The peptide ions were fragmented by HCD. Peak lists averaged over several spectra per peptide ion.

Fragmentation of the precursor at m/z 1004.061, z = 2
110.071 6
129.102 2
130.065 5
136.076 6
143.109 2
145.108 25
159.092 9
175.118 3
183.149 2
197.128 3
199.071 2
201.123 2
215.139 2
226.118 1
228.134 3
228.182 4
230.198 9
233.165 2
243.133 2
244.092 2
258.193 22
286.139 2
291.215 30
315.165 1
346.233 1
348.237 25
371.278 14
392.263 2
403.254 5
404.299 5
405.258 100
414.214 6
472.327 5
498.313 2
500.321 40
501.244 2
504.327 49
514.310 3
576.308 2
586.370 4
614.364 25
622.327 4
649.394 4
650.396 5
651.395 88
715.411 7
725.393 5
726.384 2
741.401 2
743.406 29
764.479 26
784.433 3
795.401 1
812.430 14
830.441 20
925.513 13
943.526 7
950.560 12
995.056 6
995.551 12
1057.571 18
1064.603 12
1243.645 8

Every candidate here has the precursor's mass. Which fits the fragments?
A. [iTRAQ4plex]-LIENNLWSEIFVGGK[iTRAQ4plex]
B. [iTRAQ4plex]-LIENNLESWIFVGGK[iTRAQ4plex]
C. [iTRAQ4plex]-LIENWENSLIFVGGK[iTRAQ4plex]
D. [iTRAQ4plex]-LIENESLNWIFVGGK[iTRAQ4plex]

Chosen: D ([iTRAQ4plex]-LIENESLNWIFVGGK[iTRAQ4plex]). The b and y ions that match come to 11 for A, 13 for B, 11 for C and 17 for D.

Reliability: 0.99
Ions assigned:
  291.215 y1
  348.237 y2
  405.258 y3
  504.327 y4
  651.395 y5
  764.479 y6
  950.560 y7
  1064.603 y8
  258.193 b1
  371.278 b2
  500.321 b3
  614.364 b4
  743.406 b5
  830.441 b6
  943.526 b7
  1057.571 b8
  1243.645 b9
  725.393 b5-H2O
  726.384 b5-NH3
  812.430 b6-H2O
  925.513 b7-H2O
  230.198 a1
  472.327 a3
  586.370 a4
  715.411 a5
  995.056 precursor-H2O++
  995.551 precursor-NH3++
  201.123 int SL
  215.139 int IE-CO
  228.134 int LN
  243.133 int IE
  244.092 int EN
  315.165 int SLN
  414.214 int LNW
  501.244 int SLNW
  159.092 imm. W
  145.108 intact tag